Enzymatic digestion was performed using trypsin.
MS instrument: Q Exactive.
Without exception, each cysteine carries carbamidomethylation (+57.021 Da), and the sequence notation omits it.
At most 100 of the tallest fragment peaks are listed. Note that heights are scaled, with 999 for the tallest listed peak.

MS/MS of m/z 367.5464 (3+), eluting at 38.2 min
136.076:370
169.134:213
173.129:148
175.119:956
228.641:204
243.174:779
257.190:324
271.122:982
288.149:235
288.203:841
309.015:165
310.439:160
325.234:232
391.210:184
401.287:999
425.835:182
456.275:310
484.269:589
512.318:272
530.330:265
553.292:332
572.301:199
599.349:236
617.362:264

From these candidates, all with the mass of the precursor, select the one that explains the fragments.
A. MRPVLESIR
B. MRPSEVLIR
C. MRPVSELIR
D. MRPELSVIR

(C)
In terms of matched b and y ions, the counts are 5 for A, 4 for B, 7 for C and 3 for D.

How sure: very high, 99%
Peak labels:
175.119,y1+
271.122,b2-NH3+
288.149,b2+
288.203,y2+
401.287,y3+
456.275,a4+
484.269,b4+
512.318,y4-H2O+
530.330,y4+
553.292,b5-H2O+
599.349,y5-H2O+
617.362,y5+